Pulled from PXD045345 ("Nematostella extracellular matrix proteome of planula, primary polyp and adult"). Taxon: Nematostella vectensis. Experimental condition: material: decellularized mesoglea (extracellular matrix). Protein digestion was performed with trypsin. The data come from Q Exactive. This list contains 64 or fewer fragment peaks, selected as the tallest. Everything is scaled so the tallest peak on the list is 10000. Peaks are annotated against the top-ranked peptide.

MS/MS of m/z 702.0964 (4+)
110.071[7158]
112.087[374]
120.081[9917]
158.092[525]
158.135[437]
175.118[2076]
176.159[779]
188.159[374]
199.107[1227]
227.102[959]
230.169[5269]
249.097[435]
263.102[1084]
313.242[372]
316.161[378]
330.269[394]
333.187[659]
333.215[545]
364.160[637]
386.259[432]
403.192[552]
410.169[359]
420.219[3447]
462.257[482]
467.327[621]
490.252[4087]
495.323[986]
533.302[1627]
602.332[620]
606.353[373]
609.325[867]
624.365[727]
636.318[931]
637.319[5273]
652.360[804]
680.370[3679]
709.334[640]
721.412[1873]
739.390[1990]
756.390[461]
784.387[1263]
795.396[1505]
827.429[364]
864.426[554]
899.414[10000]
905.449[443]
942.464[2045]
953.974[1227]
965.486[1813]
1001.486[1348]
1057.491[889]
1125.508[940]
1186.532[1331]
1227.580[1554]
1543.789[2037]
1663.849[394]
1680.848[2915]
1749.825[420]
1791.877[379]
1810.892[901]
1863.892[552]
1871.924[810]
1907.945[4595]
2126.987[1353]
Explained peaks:
m/z 110.071: imm(H)
m/z 112.087: imm(R-NH3)
m/z 120.081: imm(F)
m/z 158.092: y1-NH3
m/z 175.118: y1
m/z 199.107: int PE-CO
m/z 227.102: int PE
m/z 230.169: tag ion
m/z 263.102: int FD
m/z 316.161: y3-NH3
m/z 333.187: y3
m/z 333.215: a1
m/z 364.160: int PEH
m/z 403.192: y4-NH3
m/z 410.169: int FFD
m/z 420.219: y4
m/z 462.257: a2
m/z 467.327: int HK[+229.1629]-CO
m/z 490.252: b2
m/z 495.323: int HK[+229.1629]
m/z 533.302: y5
m/z 602.332: int K[+229.1629]ED
m/z 606.353: int EHK[+229.1629]-H2O
m/z 609.325: a3
m/z 624.365: int EHK[+229.1629]
m/z 636.318: y14+++
m/z 637.319: b3
m/z 680.370: y6
m/z 709.334: b13+++
m/z 721.412: int PEHK[+229.1629]
m/z 739.390: int HK[+229.1629]ED
m/z 756.390: a4
m/z 784.387: b4
m/z 795.396: y7
m/z 899.414: b5
m/z 905.449: y13++
m/z 942.464: y8
m/z 953.974: y14++
m/z 965.486: int PEHK[+229.1629]ED
m/z 1057.491: y9
m/z 1125.508: b7
m/z 1186.532: y10
m/z 1543.789: y11
m/z 1680.848: y12
m/z 1791.877: y13-H2O
m/z 1863.892: b11
Candidate: [+229.1629]-MEFFDPEHK[+229.1629]EDFDFISGTR
Probability: 0.99
Modified residues: a TMT 6/10/11-plex tag on the N-terminus and a TMT 6/10/11-plex tag on K9
Calculated monoisotopic mass: 2804.3522 Da
Error: +1.5 ppm
Share of listed intensity explained: 84%
Cleavages seen: 16 of 18
Species: Nematostella vectensis
Precursor neutral mass: 2804.356 Da
Residues the ladder does not order: M1-E2, G17-T18